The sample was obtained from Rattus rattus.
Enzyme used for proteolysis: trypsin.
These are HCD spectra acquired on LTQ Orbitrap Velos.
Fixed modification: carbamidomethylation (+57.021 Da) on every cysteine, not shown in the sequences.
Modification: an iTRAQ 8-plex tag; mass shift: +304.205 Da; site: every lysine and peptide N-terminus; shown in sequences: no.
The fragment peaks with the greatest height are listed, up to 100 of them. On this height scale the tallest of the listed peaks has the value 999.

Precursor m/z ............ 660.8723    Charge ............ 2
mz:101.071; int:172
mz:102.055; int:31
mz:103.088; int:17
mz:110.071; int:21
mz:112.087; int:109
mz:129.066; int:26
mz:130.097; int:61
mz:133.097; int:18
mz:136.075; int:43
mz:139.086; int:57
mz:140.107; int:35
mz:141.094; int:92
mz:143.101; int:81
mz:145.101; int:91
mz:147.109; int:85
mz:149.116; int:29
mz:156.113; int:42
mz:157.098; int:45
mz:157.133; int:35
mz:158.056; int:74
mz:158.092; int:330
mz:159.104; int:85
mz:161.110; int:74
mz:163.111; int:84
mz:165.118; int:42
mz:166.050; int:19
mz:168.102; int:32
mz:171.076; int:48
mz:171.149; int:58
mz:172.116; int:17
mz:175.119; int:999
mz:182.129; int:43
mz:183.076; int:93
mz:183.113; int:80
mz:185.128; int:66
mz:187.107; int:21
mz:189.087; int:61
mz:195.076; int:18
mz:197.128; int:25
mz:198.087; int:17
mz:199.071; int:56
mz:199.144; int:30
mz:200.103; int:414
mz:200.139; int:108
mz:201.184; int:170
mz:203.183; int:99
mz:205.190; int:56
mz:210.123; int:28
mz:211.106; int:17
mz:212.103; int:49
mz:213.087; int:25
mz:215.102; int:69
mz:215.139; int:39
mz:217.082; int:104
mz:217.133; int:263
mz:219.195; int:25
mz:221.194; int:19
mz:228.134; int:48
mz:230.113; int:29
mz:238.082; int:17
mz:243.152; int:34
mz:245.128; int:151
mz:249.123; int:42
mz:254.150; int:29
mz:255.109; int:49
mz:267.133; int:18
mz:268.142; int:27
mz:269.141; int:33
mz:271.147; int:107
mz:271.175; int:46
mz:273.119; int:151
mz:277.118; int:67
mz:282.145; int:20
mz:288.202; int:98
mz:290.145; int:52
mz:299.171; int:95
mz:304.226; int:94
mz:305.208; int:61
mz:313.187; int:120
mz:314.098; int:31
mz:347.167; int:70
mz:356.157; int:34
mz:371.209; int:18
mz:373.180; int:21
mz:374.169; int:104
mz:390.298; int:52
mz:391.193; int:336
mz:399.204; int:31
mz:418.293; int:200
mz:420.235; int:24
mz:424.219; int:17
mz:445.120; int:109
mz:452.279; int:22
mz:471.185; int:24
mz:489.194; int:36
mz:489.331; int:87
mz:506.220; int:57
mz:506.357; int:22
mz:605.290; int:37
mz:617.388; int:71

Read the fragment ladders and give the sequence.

Precursor (2+) at m/z 660.8723: neutral mass 1319.730 Da.

y series (read from the C-terminus; start 19.018, water plus a proton):
y1 175.119: +156.101 = R
y2 290.145: +115.026 = D
y3 391.193: +101.048 = T
y4 506.220: +115.027 = D
y5 605.290: +99.070 = V
The gap from the last y ion to the whole peptide (MH+) is 715.45, which corresponds to a stretch of undetermined residues

b series (read from the N-terminus; start 1.007, a proton):
b1 418.293: +417.286 = L/I with the terminal +304.21
b2 489.331: +71.038 = A
b3 617.388: +128.057 = Q

Across the two ladders, b 617.388 to the complement of y 605.290: 99.07 = V

The peptide comes out as IAQVVDTDR, calculated mass 1319.735 Da. The ladders do not distinguish L from I.

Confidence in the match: very high
Matched peaks:
mz,ion
175.119,y(1)
290.145,y(2)
391.193,y(3)
506.220,y(4)
605.290,y(5)
418.293,b(1)
489.331,b(2)
617.388,b(3)
158.092,y(1)-NH3
273.119,y(2)-NH3
373.180,y(3)-H2O
374.169,y(3)-NH3
489.194,y(4)-NH3
390.298,a(1)
299.171,int. AQV
101.071,Q immonium
112.087,R-NH3 immonium
305.208,whole tag